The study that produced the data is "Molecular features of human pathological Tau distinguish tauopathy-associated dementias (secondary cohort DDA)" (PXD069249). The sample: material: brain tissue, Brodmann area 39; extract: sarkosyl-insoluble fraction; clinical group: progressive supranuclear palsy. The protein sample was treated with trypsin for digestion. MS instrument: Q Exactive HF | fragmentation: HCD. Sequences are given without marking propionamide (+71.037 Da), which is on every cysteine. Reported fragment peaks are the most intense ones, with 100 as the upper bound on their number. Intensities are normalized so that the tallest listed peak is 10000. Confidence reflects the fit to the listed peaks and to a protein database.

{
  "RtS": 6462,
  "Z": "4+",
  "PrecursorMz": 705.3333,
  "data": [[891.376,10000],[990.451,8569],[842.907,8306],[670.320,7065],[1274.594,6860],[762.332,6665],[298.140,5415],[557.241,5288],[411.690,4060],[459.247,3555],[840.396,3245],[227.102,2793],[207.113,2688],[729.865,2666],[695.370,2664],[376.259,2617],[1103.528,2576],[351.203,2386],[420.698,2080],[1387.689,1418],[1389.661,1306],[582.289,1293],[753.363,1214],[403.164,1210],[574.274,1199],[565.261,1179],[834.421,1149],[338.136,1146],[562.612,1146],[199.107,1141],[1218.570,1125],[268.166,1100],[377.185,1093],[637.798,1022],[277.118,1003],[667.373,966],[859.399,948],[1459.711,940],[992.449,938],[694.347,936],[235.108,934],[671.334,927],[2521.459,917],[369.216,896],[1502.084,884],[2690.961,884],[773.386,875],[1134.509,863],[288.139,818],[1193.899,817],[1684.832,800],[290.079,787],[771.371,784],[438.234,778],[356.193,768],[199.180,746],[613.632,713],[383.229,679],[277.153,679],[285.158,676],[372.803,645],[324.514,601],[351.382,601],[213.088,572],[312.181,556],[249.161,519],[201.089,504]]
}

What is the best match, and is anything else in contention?
ICDPGLTSFEPEALGNLVEGMDFHR (99%)

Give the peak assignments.
- int EP-CO, 199.107
- int EA, 201.089
- int SF-CO, 207.113
- int DP, 213.088
- int EP, 227.102
- int SF, 235.108
- int PGL, 268.166
- int FE, 277.118
- int LGN, 285.158
- b2, 288.139
- int CD, 290.079
- int PEA, 298.140
- y2, 312.181
- int ALGN, 356.193
- int PGLT, 369.216
- b3, 403.164
- y3, 459.247
- b5, 557.241
- y4, 574.274
- int PEALGN, 582.289
- y11++, 637.798
- b6, 670.320
- y12++, 694.347
- y13++, 729.865
- b7-H2O, 753.363
- y6, 762.332
- b7, 771.371
- b8-H2O, 840.396
- y15++, 842.907
- y7, 891.376
- y8, 990.451
- y9, 1103.528
- b10, 1134.509
- y11, 1274.594
- y12, 1387.689
- y15, 1684.832

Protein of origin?
Calcium/calmodulin-dependent protein kinase type II subunit beta (CAMK2B, Q13554), residues 560 to 584.